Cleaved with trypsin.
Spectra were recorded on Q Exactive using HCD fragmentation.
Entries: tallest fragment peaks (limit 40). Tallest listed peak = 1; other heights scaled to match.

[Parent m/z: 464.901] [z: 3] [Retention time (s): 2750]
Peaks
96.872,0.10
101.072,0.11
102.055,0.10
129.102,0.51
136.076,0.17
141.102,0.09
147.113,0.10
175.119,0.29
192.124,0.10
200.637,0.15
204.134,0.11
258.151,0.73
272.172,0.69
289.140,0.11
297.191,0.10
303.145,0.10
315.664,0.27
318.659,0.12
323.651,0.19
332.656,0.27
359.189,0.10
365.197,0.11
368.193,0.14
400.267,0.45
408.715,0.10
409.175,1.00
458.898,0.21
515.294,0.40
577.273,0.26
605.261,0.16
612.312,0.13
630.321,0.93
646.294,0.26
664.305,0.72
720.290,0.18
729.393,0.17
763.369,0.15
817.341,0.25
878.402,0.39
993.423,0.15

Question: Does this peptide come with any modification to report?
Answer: No reportable modification.

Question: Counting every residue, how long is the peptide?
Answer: Number of residues: 11.

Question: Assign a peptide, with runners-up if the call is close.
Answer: YRQESVDDKPR, high, 99%

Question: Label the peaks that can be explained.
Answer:
- 630.321: y5
- 258.151: y4^2
- 664.305: b5
- 272.172: y2
- 400.267: y3
- 515.294: y4
- 878.402: b7
- 175.119: y1
- 315.664: y5^2
- 332.656: b5^2
- 577.273: b4
- 646.294: b5-18
- 458.898: parent-18^3
- 323.651: b5-18^2
- 136.076: imm Y
- 729.393: y6
- 993.423: b8
- 200.637: y3^2
- 763.369: b6
- 612.312: y5-18
- 365.197: y6^2
- 101.072: imm Q
- 289.140: b4^2
- 408.715: y7^2
- 192.124: y3-17^2
- 303.145: b2-17
- 102.055: imm E

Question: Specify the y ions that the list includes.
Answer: y1, y2, y3, y4, y5, y6 and y7.

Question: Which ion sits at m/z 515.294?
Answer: Ion y4 is the peak at m/z 515.294: the last 4 residues (DKPR), charge 1+.

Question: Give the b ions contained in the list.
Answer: b4, b5, b6, b7 and b8.

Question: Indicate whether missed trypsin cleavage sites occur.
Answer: 1: after R2.